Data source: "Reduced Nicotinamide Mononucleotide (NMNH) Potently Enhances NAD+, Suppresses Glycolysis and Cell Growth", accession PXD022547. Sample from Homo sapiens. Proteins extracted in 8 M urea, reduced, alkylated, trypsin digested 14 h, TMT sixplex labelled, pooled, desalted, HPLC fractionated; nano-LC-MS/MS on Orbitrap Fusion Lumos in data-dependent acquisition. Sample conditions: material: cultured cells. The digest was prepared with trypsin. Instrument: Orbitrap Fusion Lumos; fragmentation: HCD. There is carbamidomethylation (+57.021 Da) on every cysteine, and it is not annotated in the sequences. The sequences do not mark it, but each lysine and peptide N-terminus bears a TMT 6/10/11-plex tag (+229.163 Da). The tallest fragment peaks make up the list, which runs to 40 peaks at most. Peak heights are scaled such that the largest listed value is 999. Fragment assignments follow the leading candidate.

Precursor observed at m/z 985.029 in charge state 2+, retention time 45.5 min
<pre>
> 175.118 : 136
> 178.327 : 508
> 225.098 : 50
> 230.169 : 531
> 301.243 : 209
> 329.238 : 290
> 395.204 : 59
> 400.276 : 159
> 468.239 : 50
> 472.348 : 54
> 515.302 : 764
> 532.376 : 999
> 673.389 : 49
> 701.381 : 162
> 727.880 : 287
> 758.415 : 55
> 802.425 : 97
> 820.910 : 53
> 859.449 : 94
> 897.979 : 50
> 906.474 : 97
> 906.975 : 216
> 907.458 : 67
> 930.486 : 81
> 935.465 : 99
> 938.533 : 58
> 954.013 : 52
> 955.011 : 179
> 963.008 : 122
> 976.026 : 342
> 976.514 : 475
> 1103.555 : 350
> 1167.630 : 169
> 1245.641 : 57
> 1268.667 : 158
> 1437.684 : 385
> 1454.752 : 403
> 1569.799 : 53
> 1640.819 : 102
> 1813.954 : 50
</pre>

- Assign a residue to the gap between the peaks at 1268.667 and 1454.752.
  The difference is 186.085, which corresponds to tryptophan (W), residue mass 186.079.

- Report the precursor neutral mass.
  The neutral mass is 1968.043 Da, from (m/z − 1.00728) × 2.

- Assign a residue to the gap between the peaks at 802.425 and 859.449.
  The residue mass of glycine (G) is 57.021, which matches the gap of 57.024.

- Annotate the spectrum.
  175.118: y1 +R | 532.376: y2 +K | 938.533: y5 +YQD | 1167.630: y8 +GAT | 1268.667: y9 +T | 1454.752: y10 +W | 727.880: y10++ | 1569.799: y11 +D | 1640.819: y12 +A | 820.910: y12++ | 329.238: b1 +V | 400.276: b2 +A | 515.302: b3 +D | 701.381: b4 +W | 802.425: b5 +T | 859.449: b6 +G | 930.486: b7 +A | 1437.684: b11 | 897.979: b12++ +K | 301.243: a1 | 673.389: a4 | 976.026: prec-H2O++ | 976.514: prec-NH3++ | 230.169: intact tag

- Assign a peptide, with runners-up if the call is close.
  VADWTGATYQDKR
Confidence: 0.99